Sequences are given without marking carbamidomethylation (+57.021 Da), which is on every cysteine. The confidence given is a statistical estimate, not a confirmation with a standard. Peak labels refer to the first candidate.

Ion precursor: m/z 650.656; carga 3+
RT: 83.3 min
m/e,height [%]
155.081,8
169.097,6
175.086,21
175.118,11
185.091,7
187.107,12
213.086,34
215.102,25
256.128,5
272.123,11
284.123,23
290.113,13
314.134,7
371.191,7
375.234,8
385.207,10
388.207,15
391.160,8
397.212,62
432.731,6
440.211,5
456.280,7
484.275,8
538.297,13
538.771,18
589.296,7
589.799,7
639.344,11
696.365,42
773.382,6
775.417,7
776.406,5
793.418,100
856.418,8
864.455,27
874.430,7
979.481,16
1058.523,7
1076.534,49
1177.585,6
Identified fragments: 175.118 [y1], 375.234 [y3], 538.297 [y4], 639.344 [y5], 696.365 [y6], 793.418 [y7], 397.212 [y7²⁺], 864.455 [y8], 432.731 [y8²⁺], 979.481 [y9], 1076.534 [y10], 538.771 [y10²⁺], 1177.585 [y11], 589.296 [y11²⁺], 215.102 [b2], 371.191 [b4], 484.275 [b5], 773.382 [b7], 874.430 [b8], 388.207 [y7-H2O²⁺], 1058.523 [y10-H2O], 856.418 [b8-H2O], 187.107 [a2], 456.280 [a5], 155.081 [int(PG)], 169.097 [int(AP)], 185.091 [int(PD-CO)], 213.086 [int(PD)], 256.128 [int(PGT)], 272.123 [int(DVG)], 284.123 [int(PDA)], 290.113 [int(SW(+15.99))], 314.134 [int(TPD)], 385.207 [int(DVGL)], 391.160 [int(SW(+15.99)T)], 589.799 [y11²⁺ iso1]
Possible identities: {"VDVGLSW(+15.99)TPDAPGTYTVR": 0.75}
Precursor neutral mass: 1948.946 Da

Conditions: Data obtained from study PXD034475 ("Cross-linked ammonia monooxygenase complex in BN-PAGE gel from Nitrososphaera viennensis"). The sample comes from Nitrososphaera viennensis EN76. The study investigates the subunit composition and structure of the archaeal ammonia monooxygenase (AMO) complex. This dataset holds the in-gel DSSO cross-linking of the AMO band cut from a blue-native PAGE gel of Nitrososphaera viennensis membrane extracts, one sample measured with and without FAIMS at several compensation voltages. Sample details: strain: EN76; material: membrane protein complex (ammonia monooxygenase band); treatment: DSSO cross-linking; medium: freshwater medium with ammonium chloride and pyruvate, continuous culture; extract: DDM membrane extract, BN-PAGE band 7. The proteins were cleaved with trypsin. Data were collected with HCD fragmentation on Q Exactive HF.